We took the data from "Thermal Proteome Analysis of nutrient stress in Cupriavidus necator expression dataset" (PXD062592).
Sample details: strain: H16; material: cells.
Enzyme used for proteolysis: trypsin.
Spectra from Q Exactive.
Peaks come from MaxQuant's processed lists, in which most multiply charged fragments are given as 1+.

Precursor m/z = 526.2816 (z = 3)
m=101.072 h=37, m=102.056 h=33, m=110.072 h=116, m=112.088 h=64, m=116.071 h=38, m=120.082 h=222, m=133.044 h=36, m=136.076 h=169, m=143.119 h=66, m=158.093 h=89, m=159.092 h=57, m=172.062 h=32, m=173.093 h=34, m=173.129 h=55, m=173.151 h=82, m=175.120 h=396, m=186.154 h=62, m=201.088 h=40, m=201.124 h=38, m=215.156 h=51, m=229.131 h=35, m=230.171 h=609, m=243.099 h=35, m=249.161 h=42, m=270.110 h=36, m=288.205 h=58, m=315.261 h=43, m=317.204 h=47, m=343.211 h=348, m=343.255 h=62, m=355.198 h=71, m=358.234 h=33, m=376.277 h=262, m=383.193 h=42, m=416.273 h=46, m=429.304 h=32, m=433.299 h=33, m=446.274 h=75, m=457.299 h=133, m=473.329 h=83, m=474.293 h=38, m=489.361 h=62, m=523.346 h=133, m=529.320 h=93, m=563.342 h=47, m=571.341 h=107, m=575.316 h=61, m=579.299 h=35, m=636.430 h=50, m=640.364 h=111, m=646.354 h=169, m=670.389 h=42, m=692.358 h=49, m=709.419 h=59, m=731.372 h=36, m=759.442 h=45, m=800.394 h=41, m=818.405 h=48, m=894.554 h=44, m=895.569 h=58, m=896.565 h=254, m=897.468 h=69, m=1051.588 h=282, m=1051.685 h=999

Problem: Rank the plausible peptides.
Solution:
1. (+229.16)-NINC(+57.02)SIAESIAR, 0.98

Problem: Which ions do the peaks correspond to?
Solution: 230.171 (whole tag), 175.120 (y1), 646.354 (y6), 457.299 (b2), 571.341 (b3), 158.093 (y1-NH3), 446.274 (y4), 112.088 (imm(R-NH3)), 575.316 (y5), 818.405 (b5), 759.442 (y7), 800.394 (b5-H2O), 133.044 (imm(C(cam))), 731.372 (b4), 229.131 (y2-NH3), 102.056 (imm(E)), 429.304 (a2)

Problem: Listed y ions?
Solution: y1, y4, y5, y6 and y7.

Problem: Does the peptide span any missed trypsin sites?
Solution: None were missed.

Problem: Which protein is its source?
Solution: hydroxymethylglutaryl-CoA lyase (H16_A0186, Q0KF83), residues 112 to 123.